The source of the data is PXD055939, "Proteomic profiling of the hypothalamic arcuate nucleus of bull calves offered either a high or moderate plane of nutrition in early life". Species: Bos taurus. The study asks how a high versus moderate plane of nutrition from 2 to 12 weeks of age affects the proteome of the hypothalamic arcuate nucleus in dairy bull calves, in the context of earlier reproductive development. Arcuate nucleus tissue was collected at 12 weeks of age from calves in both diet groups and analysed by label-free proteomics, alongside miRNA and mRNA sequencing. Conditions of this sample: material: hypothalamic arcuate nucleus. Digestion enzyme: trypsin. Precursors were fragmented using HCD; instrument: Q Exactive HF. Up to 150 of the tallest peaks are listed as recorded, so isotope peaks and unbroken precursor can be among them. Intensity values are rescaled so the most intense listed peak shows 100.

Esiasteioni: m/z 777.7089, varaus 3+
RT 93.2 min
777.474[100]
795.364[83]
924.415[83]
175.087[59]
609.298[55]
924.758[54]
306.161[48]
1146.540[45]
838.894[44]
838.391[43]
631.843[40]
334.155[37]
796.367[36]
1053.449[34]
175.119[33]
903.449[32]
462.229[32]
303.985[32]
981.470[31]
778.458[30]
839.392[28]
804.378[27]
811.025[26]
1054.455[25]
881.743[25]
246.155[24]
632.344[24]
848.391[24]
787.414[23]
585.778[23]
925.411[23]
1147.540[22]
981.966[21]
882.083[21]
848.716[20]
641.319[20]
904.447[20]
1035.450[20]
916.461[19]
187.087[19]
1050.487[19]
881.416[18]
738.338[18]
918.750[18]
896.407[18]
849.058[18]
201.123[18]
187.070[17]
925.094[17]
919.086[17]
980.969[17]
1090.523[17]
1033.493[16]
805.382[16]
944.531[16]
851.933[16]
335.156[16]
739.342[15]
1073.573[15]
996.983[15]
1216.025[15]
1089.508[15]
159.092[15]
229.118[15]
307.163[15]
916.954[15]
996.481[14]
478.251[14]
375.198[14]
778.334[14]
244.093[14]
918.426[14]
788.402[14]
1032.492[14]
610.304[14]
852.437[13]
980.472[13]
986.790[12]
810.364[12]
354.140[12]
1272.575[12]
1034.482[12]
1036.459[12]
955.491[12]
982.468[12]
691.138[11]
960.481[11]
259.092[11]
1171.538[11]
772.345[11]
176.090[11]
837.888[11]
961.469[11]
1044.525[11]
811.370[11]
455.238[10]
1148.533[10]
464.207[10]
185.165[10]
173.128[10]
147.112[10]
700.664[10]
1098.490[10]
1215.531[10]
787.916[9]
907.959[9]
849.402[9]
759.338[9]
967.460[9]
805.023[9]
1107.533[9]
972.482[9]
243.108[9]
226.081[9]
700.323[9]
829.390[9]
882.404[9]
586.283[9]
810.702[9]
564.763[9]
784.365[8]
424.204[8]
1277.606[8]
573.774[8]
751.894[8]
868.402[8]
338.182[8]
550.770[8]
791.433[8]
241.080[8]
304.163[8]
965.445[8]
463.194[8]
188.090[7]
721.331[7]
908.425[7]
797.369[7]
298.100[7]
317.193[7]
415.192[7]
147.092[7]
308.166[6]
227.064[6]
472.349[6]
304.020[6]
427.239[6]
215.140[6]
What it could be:
  ENQQEEARC[Carbamidomethyl]LEEVEDLIVK | 90%
PTMs: carbamidomethylation on C9 | Molecular formula: C96H159N27O38S | Matched intensity: 11% | Cleavages seen: 10 of 18 | From protein: 4-aminobutyrate aminotransferase, mitochondrial (ABAT, Q9BGI0) | Residues: 261-279 | Taxon: Bos taurus | Measured neutral mass: 2330.105 Da | Residues whose order the peaks leave open: E1-N2, R8-L10, E12-D15, L16-V18
Ions assigned: 147.112 is y1; 226.081 is b2-H2O; 227.064 is b2-NH3; 244.093 is b2; 354.140 is b3-H2O; 472.349 is y4; 751.894 is y12²⁺; 787.414 is y13²⁺; 787.916 is y13²⁺+i; 851.933 is y14²⁺; 852.437 is y14²⁺+i; 907.959 is y15-NH3²⁺; 916.461 is y15²⁺; 944.531 is y8; 980.472 is y16²⁺; 980.969 is y16²⁺+i; 981.470 is y16²⁺+2i; 981.966 is y16²⁺+3i; 1034.482 is b17-H2O²⁺; 1044.525 is y17²⁺; 1073.573 is y9
Further peaks fit a co-eluting peptide: AFVHWYVGEGMEEGEFSEAR (3+), giving 175.119 is y1; 246.155 is y2; 375.198 is y3; 455.238 is b4; 462.229 is y4; 609.298 is y5; 641.319 is b5; 738.338 is y6; 795.364 is y7; 804.378 is b6; 903.449 is b7; 1053.449 is y9; 1089.508 is b9; 1146.540 is b10